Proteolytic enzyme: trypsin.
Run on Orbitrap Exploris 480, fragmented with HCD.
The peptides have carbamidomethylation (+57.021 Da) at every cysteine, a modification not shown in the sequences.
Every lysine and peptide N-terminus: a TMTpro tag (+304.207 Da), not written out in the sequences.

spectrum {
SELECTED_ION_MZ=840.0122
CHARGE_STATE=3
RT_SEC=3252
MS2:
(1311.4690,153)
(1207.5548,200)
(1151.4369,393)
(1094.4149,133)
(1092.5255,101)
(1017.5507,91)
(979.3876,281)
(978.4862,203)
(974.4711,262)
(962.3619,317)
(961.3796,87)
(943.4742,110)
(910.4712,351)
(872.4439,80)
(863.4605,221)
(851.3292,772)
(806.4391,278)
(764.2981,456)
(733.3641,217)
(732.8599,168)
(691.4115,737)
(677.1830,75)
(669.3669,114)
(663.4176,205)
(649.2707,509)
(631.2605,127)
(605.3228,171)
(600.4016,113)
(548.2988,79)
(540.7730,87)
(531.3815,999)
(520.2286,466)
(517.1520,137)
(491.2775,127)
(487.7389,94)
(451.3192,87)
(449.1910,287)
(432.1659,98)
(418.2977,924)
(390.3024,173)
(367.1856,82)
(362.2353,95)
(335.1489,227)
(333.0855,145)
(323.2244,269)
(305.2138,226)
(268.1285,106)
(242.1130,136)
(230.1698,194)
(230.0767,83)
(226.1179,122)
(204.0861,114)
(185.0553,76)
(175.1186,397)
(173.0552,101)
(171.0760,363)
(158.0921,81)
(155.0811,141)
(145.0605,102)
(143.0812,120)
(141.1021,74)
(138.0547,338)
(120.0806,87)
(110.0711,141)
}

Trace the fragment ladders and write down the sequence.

The precursor appears at m/z 840.0122 with charge 3+; its neutral mass is 2517.015 Da.

y ladder from the C-terminus, baseline water + proton = 19.018:
y1 175.1186: +156.1008 = R
y2 335.1489: +160.0303 = C(+57.02)
y3 449.1910: +114.0421 = N
y4 520.2286: +71.0376 = A
y5 649.2707: +129.0421 = E
y6 764.2981: +115.0274 = D
y7 851.3292: +87.0311 = S
y8 979.3876: +128.0584 = Q
y9 1094.4149: +115.0273 = D
y10 1151.4369: +57.0220 = G
y11 1311.4690: +160.0321 = C(+57.02)
From the last y ion up to MH+: 1206.55 = an open gap

b series, read from the N-terminus, beginning at a proton (1.007):
b1 418.2977: +417.2904 = L/I with the terminal +304.21
b2 531.3815: +113.0838 = L/I
b3 691.4115: +160.0300 = C(+57.02)
b4 806.4391: +115.0276 = maybe D
b5 863.4605: +57.0214 = G
b6 978.4862: +115.0257 = D
b7 1092.5255: +114.0393 = N
b8 1207.5548: +115.0293 = D

Partial sequence: LLC[115.0276 Da]GDNDCGDQSDEANCR. L = Leu or Ile.

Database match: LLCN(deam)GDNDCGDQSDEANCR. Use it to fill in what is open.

115.0276 Da is N(deam), whose residues add up to 115.027.
Calculated mass 2517.013 Da; observed 2517.015 Da.

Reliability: 99%
What each peak is: y1 175.1186, y2 335.1489, y3 449.1910, y4 520.2286, y5 649.2707, y6 764.2981, y7 851.3292, y8 979.3876, y9 1094.4149, y10 1151.4369, y11 1311.4690, b1 418.2977, b2 531.3815, b3 691.4115, b4 806.4391, b5 863.4605, b6 978.4862, b7 1092.5255, b8 1207.5548, y1-NH3 158.0921, y3-NH3 432.1659, y5-H2O 631.2605, y8-H2O 961.3796, y8-NH3 962.3619, a1 390.3024, a3 663.4176, internal N(deam)G-CO 145.0605, internal N(deam)G 173.0552, internal DN 230.0767, internal CN(deam)G 333.0855, cleaved tag 305.2138